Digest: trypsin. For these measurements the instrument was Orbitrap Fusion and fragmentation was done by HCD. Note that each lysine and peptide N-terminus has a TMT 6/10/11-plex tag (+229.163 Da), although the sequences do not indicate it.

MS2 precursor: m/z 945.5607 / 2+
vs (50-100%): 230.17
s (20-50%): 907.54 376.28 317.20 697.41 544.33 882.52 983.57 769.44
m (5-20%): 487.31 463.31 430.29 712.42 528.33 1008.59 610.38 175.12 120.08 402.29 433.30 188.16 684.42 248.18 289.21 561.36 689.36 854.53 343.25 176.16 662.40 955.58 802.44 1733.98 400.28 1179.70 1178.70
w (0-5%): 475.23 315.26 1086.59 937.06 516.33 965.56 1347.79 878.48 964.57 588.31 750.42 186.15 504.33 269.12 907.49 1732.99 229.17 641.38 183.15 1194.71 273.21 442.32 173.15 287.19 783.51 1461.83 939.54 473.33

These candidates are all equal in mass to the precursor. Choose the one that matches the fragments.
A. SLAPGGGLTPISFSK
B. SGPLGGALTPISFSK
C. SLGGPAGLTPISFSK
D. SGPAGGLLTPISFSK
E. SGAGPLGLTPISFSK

SLGGPAGLTPISFSK, labeled C.

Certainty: confident
What each peak is: y1 +K at 376.28 | y2 +S at 463.31 | y3 +F at 610.38 | y4 +S at 697.41 | y6 +PI at 907.54 | y7 +T at 1008.59 | y9 +GL at 1178.70 | b1 +S at 317.20 | b2 +L at 430.29 | b3 +G at 487.31 | b4 +G at 544.33 | b5 +P at 641.38 | b6 +A at 712.42 | b7 +G at 769.44 | b8 +L at 882.52 | b9 +T at 983.57 | b9-H2O at 965.56 | a1 at 289.21 | a2 at 402.29 | a4 at 516.33 | a6 at 684.42 | a8 at 854.53 | a9 at 955.58 | imm(F) at 120.08 | tag ion at 230.17 | y9 isotope at 1179.70